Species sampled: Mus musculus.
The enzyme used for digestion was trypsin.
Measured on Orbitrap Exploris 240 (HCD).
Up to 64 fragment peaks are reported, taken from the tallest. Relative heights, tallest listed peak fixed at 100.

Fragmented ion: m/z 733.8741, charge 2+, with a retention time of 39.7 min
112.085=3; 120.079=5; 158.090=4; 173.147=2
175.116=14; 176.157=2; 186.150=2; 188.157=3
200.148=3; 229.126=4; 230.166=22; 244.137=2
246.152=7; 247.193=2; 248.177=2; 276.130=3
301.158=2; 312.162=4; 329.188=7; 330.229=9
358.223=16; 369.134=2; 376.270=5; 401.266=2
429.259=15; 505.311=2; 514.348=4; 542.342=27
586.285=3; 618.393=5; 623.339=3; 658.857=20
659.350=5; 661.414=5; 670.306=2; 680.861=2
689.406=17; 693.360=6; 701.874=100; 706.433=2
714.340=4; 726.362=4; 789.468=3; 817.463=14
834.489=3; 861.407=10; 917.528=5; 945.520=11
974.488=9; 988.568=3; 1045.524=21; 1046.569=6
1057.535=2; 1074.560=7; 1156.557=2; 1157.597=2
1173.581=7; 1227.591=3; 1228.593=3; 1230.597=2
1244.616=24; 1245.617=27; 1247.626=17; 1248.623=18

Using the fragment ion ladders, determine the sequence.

Precursor at m/z 733.8741 and 2+, hence neutral mass 1465.734 Da.

b ions in order from the N-terminus, measured from a proton (1.007):
b1 358.223: +357.216 = Q with the terminal +229.16
b2 429.259: +71.036 = A
b3 542.342: +113.083 = L/I
b4 689.406: +147.064 = F
b5 817.463: +128.057 = Q
b6 945.520: +128.057 = Q
b7 1074.560: +129.040 = E
Final b -> MH+ less water: 374.17 = an open gap

Partial sequence: [TMT6plex]-QALFQQE[374.17 Da]. L stands for leucine or isoleucine, which have the same mass.

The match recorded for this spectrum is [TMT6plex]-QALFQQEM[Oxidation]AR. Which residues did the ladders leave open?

374.17 Da is M[Oxidation]AR, whose residues add up to 374.174.
Whole peptide: calculated 1465.755 Da, measured 1465.734.

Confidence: 99%
Ions assigned: 112.085: imm. R-NH3 | 120.079: imm. F | 158.090: y1-NH3 | 175.116: y1 | 229.126: y2-NH3 | 230.166: tag ion | 246.152: y2 | 329.188: y3-CH4SO | 330.229: a1 | 358.223: b1 | 401.266: a2 | 429.259: b2 | 514.348: a3 | 542.342: b3 | 586.285: y5-CH4SO | 661.414: a4 | 689.406: b4 | 701.874: p-CH4SO^2 | 714.340: y6-CH4SO | 789.468: a5 | 817.463: b5 | 861.407: y7-CH4SO | 917.528: a6 | 945.520: b6 | 974.488: y8-CH4SO | 1045.524: y9-CH4SO | 1046.569: a7 | 1057.535: b7-NH3 | 1074.560: b7 | 1157.597: b8-CH4SO